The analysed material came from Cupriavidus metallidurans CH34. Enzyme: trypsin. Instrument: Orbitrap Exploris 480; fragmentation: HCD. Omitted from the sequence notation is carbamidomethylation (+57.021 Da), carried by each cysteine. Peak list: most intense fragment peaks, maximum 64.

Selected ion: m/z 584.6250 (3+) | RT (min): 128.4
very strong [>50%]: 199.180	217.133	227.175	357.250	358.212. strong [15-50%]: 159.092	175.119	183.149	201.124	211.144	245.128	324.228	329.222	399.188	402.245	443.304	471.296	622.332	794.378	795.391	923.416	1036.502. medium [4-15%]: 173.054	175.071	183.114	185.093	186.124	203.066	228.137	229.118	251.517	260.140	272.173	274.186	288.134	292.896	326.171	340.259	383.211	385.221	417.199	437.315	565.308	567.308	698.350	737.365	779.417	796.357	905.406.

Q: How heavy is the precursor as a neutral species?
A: It comes to 1750.853 Da, via (m/z − 1.00728) × 3.

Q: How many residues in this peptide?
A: Length: 15 residues.

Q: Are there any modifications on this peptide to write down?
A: Yes, the peptide has deamidation on N10.

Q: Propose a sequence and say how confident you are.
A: DSLTWLLEGN(deam)GYQVR [confident, 99%]

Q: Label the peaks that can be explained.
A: y1+ (175.119), y2+ (274.186), y3+ (402.245), y4+ (565.308), y5+ (622.332), y6+ (737.365), y7+ (794.378), y8+ (923.416), y9+ (1036.502), b2+ (203.066), b4+ (417.199), y3-NH3+ (385.221), y8-H2O+ (905.406), b4-H2O+ (399.188), b6-H2O+ (698.350), a2+ (175.071), immonium W (159.092)

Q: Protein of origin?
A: Two component transcriptional regulator, LuxR family (Rmet_1194, Q1LP46), residues 26 to 40.

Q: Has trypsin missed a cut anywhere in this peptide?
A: Zero missed sites.

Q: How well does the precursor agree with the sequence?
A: Compared with the calculated m/z (584.6248), the error amounts to +0.3 ppm.

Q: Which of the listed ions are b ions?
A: b2 and b4.